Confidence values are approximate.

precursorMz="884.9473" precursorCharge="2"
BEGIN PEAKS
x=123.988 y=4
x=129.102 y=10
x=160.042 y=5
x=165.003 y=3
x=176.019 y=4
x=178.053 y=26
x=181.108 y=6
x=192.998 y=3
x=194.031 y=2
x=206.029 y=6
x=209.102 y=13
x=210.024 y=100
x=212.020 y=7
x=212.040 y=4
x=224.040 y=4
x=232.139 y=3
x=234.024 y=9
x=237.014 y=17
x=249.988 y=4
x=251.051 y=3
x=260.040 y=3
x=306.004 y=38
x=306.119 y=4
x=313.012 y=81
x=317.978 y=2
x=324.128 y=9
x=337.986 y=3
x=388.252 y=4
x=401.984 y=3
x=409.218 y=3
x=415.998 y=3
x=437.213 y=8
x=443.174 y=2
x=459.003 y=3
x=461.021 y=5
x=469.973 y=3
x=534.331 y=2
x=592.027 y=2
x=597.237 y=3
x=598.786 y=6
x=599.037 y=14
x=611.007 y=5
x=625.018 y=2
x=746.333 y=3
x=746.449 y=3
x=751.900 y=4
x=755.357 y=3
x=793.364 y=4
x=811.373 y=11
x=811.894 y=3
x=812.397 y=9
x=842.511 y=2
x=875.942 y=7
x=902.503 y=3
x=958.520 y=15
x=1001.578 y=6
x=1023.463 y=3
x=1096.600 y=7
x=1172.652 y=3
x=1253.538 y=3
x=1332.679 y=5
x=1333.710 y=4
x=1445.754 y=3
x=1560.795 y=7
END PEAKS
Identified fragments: 388.252: y3 +QIK, 746.449: y6 +TEK, 958.520: y8 +PD, 1172.652: y10 +TL, 1332.679: y11 +C[Carbamidomethyl], 1445.754: y12 +I, 1560.795: y13 +D, 209.102: b2 +HA, 324.128: b3 +D, 437.213: b4 +I, 597.237: b5 +C[Carbamidomethyl], 811.373: b7 +TL, 1023.463: b9 +PD, 1253.538: b11 +TE, 755.357: b13^2 +KQ, 811.894: b14^2 +I, 129.102: y1-H2O, 306.119: b3-H2O, 793.364: b7-H2O, 181.108: a2, 409.218: a4, 875.942: precursor-H2O^2, 443.174: int PDTE
Hits:
1) HADIC[Carbamidomethyl]TLPDTEKQIK, probability 0.99
PTMs: carbamidomethylation on C5 | Chemical formula: C75H125N21O26S | Theoretical neutral mass: 1767.8825 Da | Explained intensity: 24% | Bond coverage: 10 of 14 | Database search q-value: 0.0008 | Protein: Albumin (ALB, P02769) | Residues: 533-547 | Measured neutral mass: 1767.880 Da | Cleavage: one end was not made by the enzyme | Order not shown by the fragments: H1-A2, T6-L7, P8-D9, T10-E11

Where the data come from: The study covers Homo sapiens and Mus musculus. The proteins had been digested by trypsin. Measurements were performed with Q Exactive as the instrument.